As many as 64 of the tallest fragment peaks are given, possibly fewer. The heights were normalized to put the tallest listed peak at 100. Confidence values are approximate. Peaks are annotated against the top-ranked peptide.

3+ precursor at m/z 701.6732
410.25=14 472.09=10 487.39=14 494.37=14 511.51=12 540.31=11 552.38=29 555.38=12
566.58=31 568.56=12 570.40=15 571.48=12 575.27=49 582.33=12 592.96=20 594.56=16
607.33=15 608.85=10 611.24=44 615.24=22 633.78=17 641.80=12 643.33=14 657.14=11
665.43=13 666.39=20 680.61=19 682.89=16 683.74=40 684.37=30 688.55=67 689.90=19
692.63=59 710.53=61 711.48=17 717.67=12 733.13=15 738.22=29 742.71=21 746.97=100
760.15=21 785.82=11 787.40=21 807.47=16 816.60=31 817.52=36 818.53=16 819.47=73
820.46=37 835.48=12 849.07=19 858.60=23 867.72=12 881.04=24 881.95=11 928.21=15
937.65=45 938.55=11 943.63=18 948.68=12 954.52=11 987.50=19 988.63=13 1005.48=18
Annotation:
607.33 y5
819.47 y7 +PD
948.68 y8 +E
1005.48 y9 +G
575.27 y11++ +GS
746.97 y14++ +VPM[Oxidation]
867.72 y16++ +QI
611.24 b6
710.53 b7 +V
807.47 b8 +P
954.52 b9 +M[Oxidation]
711.48 b7 iso1
820.46 y7 iso1
Call: AQGIQIVPM[Oxidation]GSGEPDFDTPK
ID confidence: fairly confident, 90%
Other candidates: none found
Monoisotopic mass: 2101.9990 Da
Precursor mass error: -0.6 ppm
Bonds covered: 9 of 19
Measured neutral mass: 2101.998 Da
Order not shown by the fragments: A1-I4, Q5-I6, G10-S11, P14-D15, F16-K20

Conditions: Species listed for the study: Bathymodiolus thermophilus and Bathymodiolus azoricus. The sample: material: gill tissue. Protein cleavage by trypsin. Expect fragment mass errors of up to 0.5 m/z.